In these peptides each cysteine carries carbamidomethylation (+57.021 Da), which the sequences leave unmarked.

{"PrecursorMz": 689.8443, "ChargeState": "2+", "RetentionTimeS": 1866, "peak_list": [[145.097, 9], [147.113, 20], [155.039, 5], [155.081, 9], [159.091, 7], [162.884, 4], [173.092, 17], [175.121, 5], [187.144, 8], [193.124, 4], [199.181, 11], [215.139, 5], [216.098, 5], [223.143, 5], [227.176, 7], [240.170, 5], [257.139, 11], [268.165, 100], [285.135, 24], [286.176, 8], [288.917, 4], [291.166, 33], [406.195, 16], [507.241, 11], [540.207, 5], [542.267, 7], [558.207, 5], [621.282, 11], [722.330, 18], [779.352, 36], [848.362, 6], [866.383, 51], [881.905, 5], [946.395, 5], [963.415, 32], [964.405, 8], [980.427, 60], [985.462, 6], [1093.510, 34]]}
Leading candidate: ATILNSGTNTDGSK
Certainty: firm, 99%
Modifications: none
Share of listed intensity explained: 75%
Backbone bonds with an ion: 11 of 13
From protein: Fatty acid synthase (FASN, F7DDN1)
Location: 322-335
Protein's organism: Equus caballus
Cleavage: one end was not made by the enzyme
Residues the ladder does not order: A1-T2, G12-S13
Peak identities: 147.113 -> y1; 291.166 -> y3; 406.195 -> y4; 507.241 -> y5; 621.282 -> y6; 722.330 -> y7; 779.352 -> y8; 866.383 -> y9; 980.427 -> y10; 1093.510 -> y11; 173.092 -> b2; 286.176 -> b3; 155.081 -> b2-H2O; 268.165 -> b3-H2O; 145.097 -> a2; 187.144 -> internal-TI-CO; 199.181 -> internal-IL-CO; 215.139 -> internal-TI; 216.098 -> internal-TN; 227.176 -> internal-IL

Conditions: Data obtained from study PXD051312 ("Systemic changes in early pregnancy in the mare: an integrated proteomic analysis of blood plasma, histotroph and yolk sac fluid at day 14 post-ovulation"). Species of origin: Equus caballus. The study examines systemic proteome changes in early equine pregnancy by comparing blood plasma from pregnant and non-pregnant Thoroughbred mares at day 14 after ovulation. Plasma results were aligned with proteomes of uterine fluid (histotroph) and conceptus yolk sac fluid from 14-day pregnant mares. Proteins were digested with trypsin. For these spectra the fragmentation method was HCD.